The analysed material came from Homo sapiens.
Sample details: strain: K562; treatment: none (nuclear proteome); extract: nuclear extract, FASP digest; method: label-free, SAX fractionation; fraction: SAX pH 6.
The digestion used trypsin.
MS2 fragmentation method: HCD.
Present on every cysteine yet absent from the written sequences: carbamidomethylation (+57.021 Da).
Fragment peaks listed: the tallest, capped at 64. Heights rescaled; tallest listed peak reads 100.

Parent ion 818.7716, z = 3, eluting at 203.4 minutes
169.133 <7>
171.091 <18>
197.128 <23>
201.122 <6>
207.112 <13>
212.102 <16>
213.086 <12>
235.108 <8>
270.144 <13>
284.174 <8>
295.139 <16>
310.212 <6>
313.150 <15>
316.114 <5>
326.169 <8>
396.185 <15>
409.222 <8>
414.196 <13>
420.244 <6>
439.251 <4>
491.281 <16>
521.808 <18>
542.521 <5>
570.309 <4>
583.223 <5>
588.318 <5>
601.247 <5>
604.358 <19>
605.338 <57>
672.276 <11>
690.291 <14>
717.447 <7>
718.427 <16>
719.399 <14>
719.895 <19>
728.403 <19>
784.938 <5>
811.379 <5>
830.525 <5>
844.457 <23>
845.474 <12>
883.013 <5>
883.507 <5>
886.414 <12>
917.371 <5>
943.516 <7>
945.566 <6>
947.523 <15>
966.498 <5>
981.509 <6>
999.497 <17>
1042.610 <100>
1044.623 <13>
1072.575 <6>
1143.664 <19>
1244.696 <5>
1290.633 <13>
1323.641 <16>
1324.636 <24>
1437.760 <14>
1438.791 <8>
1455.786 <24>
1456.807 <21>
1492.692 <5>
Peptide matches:
1) SSLSDEAPVLPNTTPDLLLATTAK (almost certain)
PTMs: none
Backbone bonds with an ion: 12 of 23
Protein match: Signal-induced proliferation-associated protein 1 (SIPA1, Q96FS4)
Measured neutral mass: 2453.293 Da
Order not shown by the fragments: S1-A7, P8-V9, P11-N12, T21-K24
Peak assignments: 420.244 = y4, 491.281 = y5, 604.358 = y6, 717.447 = y7, 830.525 = y8, 945.566 = y9, 1042.610 = y10, 521.808 = y10^2+, 1143.664 = y11, 1244.696 = y12, 1455.786 = y14, 728.403 = y14^2+, 784.938 = y15^2+, 883.013 = y17^2+, 690.291 = b7, 886.414 = b9, 999.497 = b10, 201.122 = y2-NH3, 1438.791 = y14-NH3, 719.399 = y14-H2O^2+, 719.895 = y14-NH3^2+, 270.144 = b3-H2O, 601.247 = b6-H2O, 672.276 = b7-H2O, 1492.692 = b15-NH3, 169.133 = internal PV-CO, 197.128 = internal PV, 212.102 = internal PN, 213.086 = internal PD, 295.139 = internal PNT-H2O, 310.212 = internal PVL, 313.150 = internal PNT, 316.114 = internal DEA, 326.169 = internal PDL, 414.196 = internal PNTT, 439.251 = internal PDLL